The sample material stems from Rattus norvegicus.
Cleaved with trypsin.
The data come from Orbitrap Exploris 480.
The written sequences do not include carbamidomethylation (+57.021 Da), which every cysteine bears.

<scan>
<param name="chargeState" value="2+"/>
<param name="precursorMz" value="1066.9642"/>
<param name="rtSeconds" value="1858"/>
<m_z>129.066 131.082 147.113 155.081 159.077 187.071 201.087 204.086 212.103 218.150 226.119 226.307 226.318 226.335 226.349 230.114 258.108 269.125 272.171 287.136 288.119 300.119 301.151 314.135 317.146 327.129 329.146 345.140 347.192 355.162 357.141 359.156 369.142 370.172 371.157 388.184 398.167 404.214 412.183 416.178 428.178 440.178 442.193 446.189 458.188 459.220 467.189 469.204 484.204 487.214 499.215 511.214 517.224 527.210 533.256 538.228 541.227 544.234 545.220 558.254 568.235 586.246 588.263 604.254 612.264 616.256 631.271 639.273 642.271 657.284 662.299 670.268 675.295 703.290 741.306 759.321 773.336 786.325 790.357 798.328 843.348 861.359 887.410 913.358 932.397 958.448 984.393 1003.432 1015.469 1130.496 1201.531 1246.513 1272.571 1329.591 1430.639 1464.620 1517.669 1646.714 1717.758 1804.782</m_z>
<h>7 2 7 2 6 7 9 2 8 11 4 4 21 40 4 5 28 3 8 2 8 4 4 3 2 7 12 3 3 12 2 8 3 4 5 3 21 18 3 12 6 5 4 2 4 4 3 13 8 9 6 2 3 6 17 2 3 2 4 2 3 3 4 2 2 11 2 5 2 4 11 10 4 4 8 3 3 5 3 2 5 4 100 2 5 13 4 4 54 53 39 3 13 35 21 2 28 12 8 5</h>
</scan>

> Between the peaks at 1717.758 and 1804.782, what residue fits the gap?
The spacing of 87.024 matches serine (S), whose residue mass is 87.032.

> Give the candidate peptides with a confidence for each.
AGEASAESTGAADGAPQEEGEAK (confidence 99%)

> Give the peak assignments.
y1 147.113, y2 218.150, y3 347.192, y4 404.214, y5 533.256, y6 662.299, y7 790.357, y8 887.410, y9 958.448, y10 1015.469, y11 1130.496, y12 1201.531, y13 1272.571, y14 1329.591, y15 1430.639, y16 1517.669, y17 1646.714, y18 1717.758, y19 1804.782, b2 129.066, b3 258.108, b4 329.146, b5 416.178, b6 487.214, b7 616.256, b8 703.290, b10 861.359, b11 932.397, b12 1003.432, b15 1246.513, y7-17 773.336, b5-18 398.167, b6-18 469.204, b9-18 786.325, b10-18 843.348, a3 230.114, a4 301.151, a5 388.184, a6 459.220, a7 588.263, a8 675.295, internal-AS-28 131.082, internal-AS 159.077, internal-GE 187.071, internal-EA 201.087, internal-PQ 226.119, internal-EAS 288.119, internal-STGA 317.146, internal-GEAS 345.140, internal-PQE 355.162, internal-EASA 359.156, internal-PQEE 484.204, internal-PQEEG 541.227, internal-PQEEGE 670.268

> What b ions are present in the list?
b2, b3, b4, b5, b6, b7, b8, b10, b11, b12 and b15.

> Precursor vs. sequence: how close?
The mass error is -0.1 ppm, as the calculated m/z is 1066.9644.

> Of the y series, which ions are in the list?
y1, y2, y3, y4, y5, y6, y7, y8, y9, y10, y11, y12, y13, y14, y15, y16, y17, y18 and y19.

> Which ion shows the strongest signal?
mz=887.410; ion=y8; description=the last 8 residues (PQEEGEAK), charge 1+